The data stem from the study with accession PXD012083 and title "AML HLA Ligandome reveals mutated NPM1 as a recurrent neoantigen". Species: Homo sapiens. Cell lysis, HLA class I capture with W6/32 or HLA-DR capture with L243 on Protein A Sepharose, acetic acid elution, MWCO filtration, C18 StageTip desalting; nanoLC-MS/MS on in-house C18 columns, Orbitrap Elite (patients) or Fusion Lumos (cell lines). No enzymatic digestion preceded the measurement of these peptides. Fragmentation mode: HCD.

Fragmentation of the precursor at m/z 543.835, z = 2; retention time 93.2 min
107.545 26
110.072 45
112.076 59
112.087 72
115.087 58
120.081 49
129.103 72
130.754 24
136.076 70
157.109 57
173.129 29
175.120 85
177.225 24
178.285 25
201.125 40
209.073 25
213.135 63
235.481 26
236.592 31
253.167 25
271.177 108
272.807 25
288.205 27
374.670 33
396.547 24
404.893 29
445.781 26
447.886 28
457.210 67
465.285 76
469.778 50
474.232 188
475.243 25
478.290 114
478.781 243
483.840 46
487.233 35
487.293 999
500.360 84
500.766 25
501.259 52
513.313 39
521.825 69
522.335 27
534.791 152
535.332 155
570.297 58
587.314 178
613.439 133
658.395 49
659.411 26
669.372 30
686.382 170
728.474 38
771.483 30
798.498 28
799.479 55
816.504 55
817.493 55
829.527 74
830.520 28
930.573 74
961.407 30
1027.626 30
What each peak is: 288.205 (y2) | 500.360 (y4) | 613.439 (y5) | 728.474 (y6) | 829.527 (y7) | 930.573 (y8) | 474.232 (b4) | 587.314 (b5) | 686.382 (b6) | 799.479 (b7) | 478.290 (b8 2+) | 271.177 (y2-NH3) | 457.210 (b4-NH3) | 570.297 (b5-NH3) | 669.372 (b6-NH3) | 469.778 (b8-NH3 2+) | 658.395 (a6) | 535.332 (p-NH3 2+) | 112.087 (R-NH3 immonium)
Assignment: RTTDIVIRI
Chance of being right: 99%
Modifications: none
Chemical formula: C47H87N15O14
Calculated mass: 1085.6557 Da
Intensity explained: 36%
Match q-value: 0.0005
Precursor neutral mass: 1085.655 Da